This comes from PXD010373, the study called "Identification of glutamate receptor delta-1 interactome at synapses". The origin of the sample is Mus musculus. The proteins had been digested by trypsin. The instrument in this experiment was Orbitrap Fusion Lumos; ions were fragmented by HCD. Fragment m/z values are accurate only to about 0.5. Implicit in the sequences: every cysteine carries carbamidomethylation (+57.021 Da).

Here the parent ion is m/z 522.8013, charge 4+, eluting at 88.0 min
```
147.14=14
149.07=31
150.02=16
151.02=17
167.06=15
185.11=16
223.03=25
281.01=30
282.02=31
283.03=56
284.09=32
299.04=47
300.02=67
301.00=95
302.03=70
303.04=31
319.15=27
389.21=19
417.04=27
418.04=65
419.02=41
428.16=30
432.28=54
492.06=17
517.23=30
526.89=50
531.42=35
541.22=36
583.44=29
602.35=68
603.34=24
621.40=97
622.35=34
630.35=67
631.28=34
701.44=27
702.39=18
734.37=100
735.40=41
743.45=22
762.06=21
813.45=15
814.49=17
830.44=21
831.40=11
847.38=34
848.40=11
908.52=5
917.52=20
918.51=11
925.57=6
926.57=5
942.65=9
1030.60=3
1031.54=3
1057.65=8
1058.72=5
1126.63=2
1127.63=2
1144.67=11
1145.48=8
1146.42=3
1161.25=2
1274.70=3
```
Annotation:
y3 +SGR: 319.15
y4 +I: 432.28
y5 +V: 531.42
y6 +A: 602.35
y7 +V: 701.44
y8 +L: 814.49
y9 +Q: 942.65
y10 +D: 1057.65
y11 +S: 1144.67
b4: 492.06
b7 +ELI: 847.38
b11: 1274.70
y9-NH3: 925.57
y11-H2O: 1126.63
b7-NH3: 830.44
a2: 223.03
b5 or y12^2: 621.40
b6 or y14^2: 734.37
b7-NH3 M+1: 831.40
b7 M+1: 848.40
y10 M+1: 1058.72
y11 M+1: 1145.48
Best hit: IHQIELIPSDQLVAVISGR, 99%
Modified residues: none
Molecular formula: C93H158N26O28
Bond coverage: 11 of 18
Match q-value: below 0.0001
Precursor neutral mass: 2087.176 Da
Order taken from the database: I1-I4, E5-I7, S17-R19